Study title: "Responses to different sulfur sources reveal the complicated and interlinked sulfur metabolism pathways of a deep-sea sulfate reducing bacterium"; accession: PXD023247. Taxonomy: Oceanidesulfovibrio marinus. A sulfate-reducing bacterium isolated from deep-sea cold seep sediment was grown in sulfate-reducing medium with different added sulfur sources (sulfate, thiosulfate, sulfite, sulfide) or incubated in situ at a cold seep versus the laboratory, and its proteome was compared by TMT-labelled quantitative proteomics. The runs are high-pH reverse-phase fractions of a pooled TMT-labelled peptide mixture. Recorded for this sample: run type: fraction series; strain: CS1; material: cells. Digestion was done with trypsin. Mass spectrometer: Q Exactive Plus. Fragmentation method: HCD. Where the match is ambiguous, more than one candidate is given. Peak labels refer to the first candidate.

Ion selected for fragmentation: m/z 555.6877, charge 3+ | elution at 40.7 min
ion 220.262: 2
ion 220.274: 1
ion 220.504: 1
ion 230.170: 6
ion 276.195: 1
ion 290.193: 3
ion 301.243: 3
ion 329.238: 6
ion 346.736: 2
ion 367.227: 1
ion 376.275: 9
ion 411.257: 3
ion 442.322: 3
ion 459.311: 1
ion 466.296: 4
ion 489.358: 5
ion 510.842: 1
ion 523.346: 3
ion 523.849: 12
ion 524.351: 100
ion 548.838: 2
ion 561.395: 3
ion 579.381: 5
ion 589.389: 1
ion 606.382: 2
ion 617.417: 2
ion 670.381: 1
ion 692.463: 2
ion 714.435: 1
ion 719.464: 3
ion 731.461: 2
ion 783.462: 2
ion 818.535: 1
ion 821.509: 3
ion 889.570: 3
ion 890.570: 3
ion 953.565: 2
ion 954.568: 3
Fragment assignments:
376.275  y1
489.358  y2
617.417  y3
731.461  y4
367.227  b1
466.296  b2
579.381  b3
290.193  b3(2+)
692.463  b4
346.736  b4(2+)
821.509  b5
411.257  b5(2+)
714.435  y4-NH3
230.170  cleaved tag
Ranked matches:
1) [TMT6plex]-HVLIELNQLK[TMT6plex] (prob. 99%)
Mods: a TMT 6/10/11-plex tag on the N-terminus and a TMT 6/10/11-plex tag on K10; Formula: C71[13C]8H135N17[15N]2O19; Monoisotopic mass: 1664.0391 Da; Mass error: +1.3 ppm; Explained intensity: 23%; Protein: Phosphate starvation-inducible protein PhoH (DQK91_19915, A0A6P1ZCR4); Residues: 36-45; Neutral mass: 1664.041 Da